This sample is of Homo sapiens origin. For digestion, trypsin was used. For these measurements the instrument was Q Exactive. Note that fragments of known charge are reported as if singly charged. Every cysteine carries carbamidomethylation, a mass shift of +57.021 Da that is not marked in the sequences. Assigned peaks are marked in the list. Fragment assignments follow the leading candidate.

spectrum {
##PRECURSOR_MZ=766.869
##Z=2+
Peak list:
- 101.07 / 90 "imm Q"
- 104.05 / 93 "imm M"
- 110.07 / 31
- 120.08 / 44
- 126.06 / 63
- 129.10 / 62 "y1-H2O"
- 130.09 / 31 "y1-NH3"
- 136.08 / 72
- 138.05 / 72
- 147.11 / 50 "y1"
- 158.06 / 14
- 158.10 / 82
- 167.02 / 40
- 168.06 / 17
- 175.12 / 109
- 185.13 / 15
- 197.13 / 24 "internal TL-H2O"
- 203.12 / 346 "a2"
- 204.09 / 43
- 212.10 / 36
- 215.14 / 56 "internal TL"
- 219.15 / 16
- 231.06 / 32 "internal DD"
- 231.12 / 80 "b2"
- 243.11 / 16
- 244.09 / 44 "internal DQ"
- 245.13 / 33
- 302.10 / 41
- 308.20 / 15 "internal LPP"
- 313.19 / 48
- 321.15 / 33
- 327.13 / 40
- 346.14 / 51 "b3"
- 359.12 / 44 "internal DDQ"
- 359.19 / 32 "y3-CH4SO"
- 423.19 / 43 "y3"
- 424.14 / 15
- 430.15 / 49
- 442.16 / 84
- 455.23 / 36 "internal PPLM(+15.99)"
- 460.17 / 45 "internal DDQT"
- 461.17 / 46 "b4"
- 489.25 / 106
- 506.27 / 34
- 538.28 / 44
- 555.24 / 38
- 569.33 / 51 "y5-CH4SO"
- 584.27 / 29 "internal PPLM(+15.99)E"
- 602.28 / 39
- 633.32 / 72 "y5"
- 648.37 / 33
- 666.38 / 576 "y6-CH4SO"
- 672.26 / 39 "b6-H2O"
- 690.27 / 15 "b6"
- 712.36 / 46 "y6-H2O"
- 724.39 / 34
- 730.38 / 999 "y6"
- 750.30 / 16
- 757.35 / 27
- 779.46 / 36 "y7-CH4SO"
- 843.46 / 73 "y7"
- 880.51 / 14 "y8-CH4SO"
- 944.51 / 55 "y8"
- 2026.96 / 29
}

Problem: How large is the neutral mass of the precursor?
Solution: A neutral mass of 1531.723 Da follows from (m/z − 1.00728) × 2.

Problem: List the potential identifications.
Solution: MVDDQTLPPLM(+15.99)EK (99%)

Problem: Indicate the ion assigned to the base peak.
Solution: m/z 730.38 is due to y6, that is, the last 6 residues (PPLMEK), charge 1+.